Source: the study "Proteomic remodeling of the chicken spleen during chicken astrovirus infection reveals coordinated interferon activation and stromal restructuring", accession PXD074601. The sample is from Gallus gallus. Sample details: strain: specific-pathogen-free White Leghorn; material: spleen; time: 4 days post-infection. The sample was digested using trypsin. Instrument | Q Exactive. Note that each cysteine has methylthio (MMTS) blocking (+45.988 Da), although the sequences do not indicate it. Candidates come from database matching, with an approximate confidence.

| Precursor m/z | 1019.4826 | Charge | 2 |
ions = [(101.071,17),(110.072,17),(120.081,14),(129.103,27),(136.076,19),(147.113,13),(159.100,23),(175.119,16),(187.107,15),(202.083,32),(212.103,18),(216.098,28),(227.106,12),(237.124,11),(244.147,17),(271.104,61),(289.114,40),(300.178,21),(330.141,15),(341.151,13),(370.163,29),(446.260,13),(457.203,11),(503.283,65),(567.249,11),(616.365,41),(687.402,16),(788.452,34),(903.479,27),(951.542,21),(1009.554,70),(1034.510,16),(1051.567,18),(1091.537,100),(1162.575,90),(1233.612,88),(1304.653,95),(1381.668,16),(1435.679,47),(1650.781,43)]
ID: SNSVSQMAAAGMDTALGGLEK (99%)
Modified residues: none
Calculated mass: 2036.9507 Da
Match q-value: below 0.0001
Observed mass: 2036.951 Da
Interpreted peaks: imm Q at 101.07, y1-H2O at 129.10, y1 at 147.11, int. SV at 187.11, b2 at 202.08, int. SQ at 216.10, b3-H2O at 271.10, b3 at 289.11, y4 at 446.26, b5-H2O at 457.20, y5 at 503.28, y6 at 616.37, y7 at 687.40, y8 at 788.45, y9 at 903.48, y10 at 1034.51, y11 at 1091.54, y12 at 1162.58, y13 at 1233.61, y14 at 1304.65, y15 at 1435.68, y17 at 1650.78